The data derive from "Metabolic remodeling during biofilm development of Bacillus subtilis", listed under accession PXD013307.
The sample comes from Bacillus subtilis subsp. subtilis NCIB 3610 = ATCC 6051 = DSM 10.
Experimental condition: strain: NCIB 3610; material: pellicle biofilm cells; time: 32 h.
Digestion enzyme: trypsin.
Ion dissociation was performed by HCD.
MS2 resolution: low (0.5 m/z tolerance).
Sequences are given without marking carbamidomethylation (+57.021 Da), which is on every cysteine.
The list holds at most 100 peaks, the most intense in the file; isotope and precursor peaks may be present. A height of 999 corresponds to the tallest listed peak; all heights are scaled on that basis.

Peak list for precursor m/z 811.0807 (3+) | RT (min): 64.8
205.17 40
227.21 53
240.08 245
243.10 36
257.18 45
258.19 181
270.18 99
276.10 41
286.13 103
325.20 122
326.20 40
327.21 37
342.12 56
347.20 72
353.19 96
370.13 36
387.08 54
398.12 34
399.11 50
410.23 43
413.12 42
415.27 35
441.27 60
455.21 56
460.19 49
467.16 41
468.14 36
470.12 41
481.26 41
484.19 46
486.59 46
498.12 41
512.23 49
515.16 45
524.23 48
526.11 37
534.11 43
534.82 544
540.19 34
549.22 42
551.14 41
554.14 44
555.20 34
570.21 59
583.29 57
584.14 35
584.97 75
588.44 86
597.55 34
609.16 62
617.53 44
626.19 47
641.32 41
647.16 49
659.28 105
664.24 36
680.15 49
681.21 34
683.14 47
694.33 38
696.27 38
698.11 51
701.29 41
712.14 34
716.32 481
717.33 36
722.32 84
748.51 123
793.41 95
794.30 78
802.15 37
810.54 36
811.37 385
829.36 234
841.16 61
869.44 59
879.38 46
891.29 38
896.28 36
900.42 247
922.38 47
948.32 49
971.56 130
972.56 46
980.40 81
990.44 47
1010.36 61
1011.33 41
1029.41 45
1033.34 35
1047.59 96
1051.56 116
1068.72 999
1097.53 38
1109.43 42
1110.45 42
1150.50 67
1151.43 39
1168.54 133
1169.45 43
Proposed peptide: IPMLQNGDIDAIVATMTITEER
Probability: 0.99
Modified residues: none; Molecular formula: C103H175N27O36S2; Error: +2.8 ppm; Share of listed intensity explained: 18%; Protein match: ABC transporter glutamine-binding protein GlnH (glnH, O34563); Precursor neutral mass: 2430.220 Da
Annotated peaks:
y2-H2O 286.13
b3 342.12
b4 455.21
b5 583.29
y12-H2O(2+) or y12-NH3(2+) 659.28
y13-H2O(2+) 716.32
y6 748.51
b8 869.44
y7 879.38
y8 980.40
y9 1051.56
b10 1097.53
b11 1168.54
b11 isotope 1169.45